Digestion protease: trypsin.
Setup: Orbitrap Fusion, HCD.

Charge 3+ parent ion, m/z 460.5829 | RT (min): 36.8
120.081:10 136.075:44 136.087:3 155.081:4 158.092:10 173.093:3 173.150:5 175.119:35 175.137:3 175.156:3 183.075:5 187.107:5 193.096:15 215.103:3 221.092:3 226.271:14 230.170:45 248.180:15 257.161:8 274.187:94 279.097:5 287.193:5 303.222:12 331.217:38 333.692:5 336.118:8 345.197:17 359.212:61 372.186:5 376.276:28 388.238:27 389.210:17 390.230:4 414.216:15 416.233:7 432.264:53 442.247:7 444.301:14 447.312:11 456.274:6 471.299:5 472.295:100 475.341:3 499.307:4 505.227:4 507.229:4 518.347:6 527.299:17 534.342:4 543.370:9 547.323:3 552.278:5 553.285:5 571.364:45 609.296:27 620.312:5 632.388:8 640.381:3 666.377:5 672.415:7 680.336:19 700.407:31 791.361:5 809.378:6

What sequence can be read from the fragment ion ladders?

At charge 3+, a precursor m/z of 460.5829 gives a neutral mass of 1378.727 Da.

Take water plus a proton (19.018) as the start and read the y series from the C-terminus:
y1 175.119: +156.101 = R
y2 274.187: +99.068 = V
y3 389.210: +115.023 = D
y4 552.278: +163.068 = Y
y5 609.296: +57.018 = G
y6 680.336: +71.040 = A
y7 809.378: +129.042 = E
Mass difference, last y ion to MH+: 570.36 = unidentified residues

Series: b; read from: N-terminus; start: a proton (1.007):
b1 359.212: +358.205 = E with the terminal +229.16
b2 472.295: +113.083 = L/I
b3 571.364: +99.069 = V
b4 700.407: +129.043 = E

It matches (+229.16)-ELVEAGYDVR, which is 1378.730 Da by calculation. Note that the steps do not separate L from I.

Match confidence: confident, 99%
Fragment assignments:
175.119 y1
274.187 y2
389.210 y3
552.278 y4
609.296 y5
680.336 y6
809.378 y7
359.212 b1
472.295 b2
571.364 b3
700.407 b4
158.092 y1-NH3
257.161 y2-NH3
372.186 y3-NH3
791.361 y7-H2O
331.217 a1
444.301 a2
543.370 a3
672.415 a4
187.107 internal DV-CO
193.096 internal GY-CO
215.103 internal DV
221.092 internal GY
279.097 internal YD
336.118 internal GYD
136.075 immonium Y
230.170 whole tag